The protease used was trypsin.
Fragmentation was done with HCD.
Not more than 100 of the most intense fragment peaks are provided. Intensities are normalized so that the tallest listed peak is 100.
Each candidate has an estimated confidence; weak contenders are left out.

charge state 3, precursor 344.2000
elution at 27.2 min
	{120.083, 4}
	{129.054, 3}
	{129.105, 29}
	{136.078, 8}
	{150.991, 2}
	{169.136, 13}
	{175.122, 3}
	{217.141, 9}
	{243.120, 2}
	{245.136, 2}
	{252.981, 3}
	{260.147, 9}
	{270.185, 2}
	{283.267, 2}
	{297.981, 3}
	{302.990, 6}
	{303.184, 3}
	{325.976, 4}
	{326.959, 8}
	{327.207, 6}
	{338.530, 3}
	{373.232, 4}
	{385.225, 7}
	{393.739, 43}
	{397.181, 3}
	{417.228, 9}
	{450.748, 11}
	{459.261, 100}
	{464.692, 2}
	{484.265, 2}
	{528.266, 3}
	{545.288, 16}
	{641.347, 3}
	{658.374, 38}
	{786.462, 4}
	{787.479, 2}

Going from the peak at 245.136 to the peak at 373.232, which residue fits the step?
Peak-to-peak difference 128.096; matches lysine (K), residue mass 128.095.

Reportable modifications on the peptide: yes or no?
No.

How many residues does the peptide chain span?
The peptide has 8 residues.

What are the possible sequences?
LMKLQNQR (confidence 99%)

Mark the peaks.
y1 at 175.122; y2 at 303.184; y3 at 417.228; y4 at 545.288; y5 at 658.374; y6++ at 393.739; y7++ at 459.261; b2 at 245.136; b3 at 373.232; y4-NH3 at 528.266; y5-NH3 at 641.347; y6-NH3++ at 385.225; y7-NH3++ at 450.748; a2 at 217.141; precursor-NH3+++ at 338.530; MK internal at 260.147

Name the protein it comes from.
Ferritin heavy chain (FTH1, P02794), residues 70 to 77.

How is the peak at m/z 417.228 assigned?
m/z: 417.228 | Ion: y3 | Description: the last 3 residues (NQR), charge 1+